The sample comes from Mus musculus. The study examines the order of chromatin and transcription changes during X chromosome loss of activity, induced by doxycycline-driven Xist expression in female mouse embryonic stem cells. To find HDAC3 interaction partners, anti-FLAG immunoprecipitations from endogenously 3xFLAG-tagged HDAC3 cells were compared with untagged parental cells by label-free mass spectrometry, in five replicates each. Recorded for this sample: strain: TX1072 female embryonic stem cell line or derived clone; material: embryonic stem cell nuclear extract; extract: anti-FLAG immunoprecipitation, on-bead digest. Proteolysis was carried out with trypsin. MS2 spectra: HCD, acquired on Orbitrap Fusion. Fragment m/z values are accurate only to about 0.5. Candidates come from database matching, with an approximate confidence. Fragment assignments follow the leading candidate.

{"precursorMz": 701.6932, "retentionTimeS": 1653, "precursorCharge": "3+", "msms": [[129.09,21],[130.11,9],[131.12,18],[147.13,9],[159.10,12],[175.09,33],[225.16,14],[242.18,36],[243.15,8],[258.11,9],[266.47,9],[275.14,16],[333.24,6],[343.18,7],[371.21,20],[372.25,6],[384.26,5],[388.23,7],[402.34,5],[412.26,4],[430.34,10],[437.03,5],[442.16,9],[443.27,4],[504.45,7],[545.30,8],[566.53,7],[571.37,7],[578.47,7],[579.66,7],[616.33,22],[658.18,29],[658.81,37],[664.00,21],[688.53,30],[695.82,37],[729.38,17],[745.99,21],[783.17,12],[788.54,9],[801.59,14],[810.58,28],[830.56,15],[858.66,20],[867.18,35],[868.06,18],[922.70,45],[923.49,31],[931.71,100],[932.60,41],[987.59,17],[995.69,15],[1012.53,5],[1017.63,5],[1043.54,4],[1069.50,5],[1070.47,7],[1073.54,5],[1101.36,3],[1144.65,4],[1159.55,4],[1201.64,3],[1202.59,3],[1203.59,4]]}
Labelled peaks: y1 175.09, b2-NH3 225.16, b2 242.18, a3 343.18, b3 371.21, b3 isotope 372.25, y6^2+ 402.34, b7^2+ 430.34, y9^2+ 566.53, y11^2+ 688.53, prec-H2O^3+ 695.82, y12^2+ 745.99, y13-H2O^2+ 801.59, y13^2+ 810.58, y14^2+ 867.18, y15-H2O^2+ 922.70, y15^2+ 931.71, y16^2+ 995.69, b9 1043.54
Top candidate: IQELEDMLAKERDNSRR 99%
Theoretical neutral mass: 2102.0539 Da; Precursor error: +1.9 ppm; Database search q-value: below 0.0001; Species: Mus musculus; Measured neutral mass: 2102.058 Da; Residues the ladder does not order: K10-E11, R12-R16